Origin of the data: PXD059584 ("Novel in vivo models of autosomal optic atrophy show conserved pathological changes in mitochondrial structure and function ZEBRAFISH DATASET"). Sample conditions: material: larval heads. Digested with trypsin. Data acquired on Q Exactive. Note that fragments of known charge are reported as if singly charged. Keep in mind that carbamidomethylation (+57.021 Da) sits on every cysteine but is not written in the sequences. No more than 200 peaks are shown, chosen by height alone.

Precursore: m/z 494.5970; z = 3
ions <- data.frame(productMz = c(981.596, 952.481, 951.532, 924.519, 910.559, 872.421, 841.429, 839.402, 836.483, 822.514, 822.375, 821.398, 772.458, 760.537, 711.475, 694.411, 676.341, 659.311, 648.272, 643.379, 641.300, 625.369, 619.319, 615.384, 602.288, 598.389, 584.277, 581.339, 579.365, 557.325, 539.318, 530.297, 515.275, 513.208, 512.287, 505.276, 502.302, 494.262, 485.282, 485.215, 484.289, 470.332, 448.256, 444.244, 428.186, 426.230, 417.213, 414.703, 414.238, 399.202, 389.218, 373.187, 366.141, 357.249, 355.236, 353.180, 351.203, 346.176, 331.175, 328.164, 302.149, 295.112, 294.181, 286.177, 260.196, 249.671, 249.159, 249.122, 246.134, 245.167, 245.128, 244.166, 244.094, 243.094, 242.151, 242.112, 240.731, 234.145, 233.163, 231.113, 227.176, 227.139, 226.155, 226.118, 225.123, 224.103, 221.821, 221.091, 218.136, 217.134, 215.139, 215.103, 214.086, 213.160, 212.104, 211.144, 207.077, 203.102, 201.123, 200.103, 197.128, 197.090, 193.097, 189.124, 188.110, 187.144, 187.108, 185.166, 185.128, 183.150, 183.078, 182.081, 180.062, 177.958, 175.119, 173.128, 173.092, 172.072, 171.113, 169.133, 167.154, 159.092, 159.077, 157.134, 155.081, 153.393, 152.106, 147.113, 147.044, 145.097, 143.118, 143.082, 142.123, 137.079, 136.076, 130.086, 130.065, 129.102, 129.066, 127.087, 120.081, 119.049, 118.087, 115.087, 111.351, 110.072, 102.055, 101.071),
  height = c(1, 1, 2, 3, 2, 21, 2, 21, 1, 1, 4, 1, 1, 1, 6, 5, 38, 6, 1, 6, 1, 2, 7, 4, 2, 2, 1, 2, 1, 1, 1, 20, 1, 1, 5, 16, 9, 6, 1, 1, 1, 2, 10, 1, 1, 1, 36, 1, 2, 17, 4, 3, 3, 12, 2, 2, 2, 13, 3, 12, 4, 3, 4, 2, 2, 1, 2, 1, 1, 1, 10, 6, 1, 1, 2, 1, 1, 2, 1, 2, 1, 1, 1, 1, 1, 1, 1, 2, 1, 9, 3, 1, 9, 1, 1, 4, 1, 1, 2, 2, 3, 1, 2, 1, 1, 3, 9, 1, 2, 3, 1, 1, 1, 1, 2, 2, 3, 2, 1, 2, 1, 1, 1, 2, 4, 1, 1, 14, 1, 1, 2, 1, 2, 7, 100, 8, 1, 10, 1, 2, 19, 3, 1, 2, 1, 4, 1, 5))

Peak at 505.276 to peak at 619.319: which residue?
Observed difference: 114.043. Matching residue: asparagine (N). Residue mass: 114.043.

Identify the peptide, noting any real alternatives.
PFTAILYGNGPGFK
Match confidence: 99%

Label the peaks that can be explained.
y1 147.113 | y2 294.181 | y3 351.203 | y4 448.256 | y5 505.276 | y6 619.319 | y7 676.341 | y8 839.402 | y9 952.481 | b2 245.128 | b3 346.176 | b4 417.213 | b5 530.297 | b6 643.379 | y1-H2O 129.102 | y1-NH3 130.086 | y6-NH3 602.288 | y7-NH3 659.311 | y8-NH3 822.375 | b3-H2O 328.164 | b4-H2O 399.202 | b5-H2O 512.287 | b6-H2O 625.369 | a2 217.134 | a4 389.218 | a5 502.302 | a6 615.384 | int(GP-CO) 127.087 | int(TA-CO) 145.097 | int(GP) 155.081 | int(AI-CO) 157.134 | int(GN) 172.072 | int(TA) 173.092 | int(AI) 185.128 | int(YG-CO) 193.097 | int(GPG) 212.104 | int(YG) 221.091 | int(IL) 227.176 | int(FT-H2O) 231.113 | int(FT) 249.122 | int(TAI) 286.177 | int(PGF) 302.149 | imm F 120.081 | imm Y 136.076 | imm Y isotope 137.079 | a2 isotope 218.136 | b2 isotope 246.134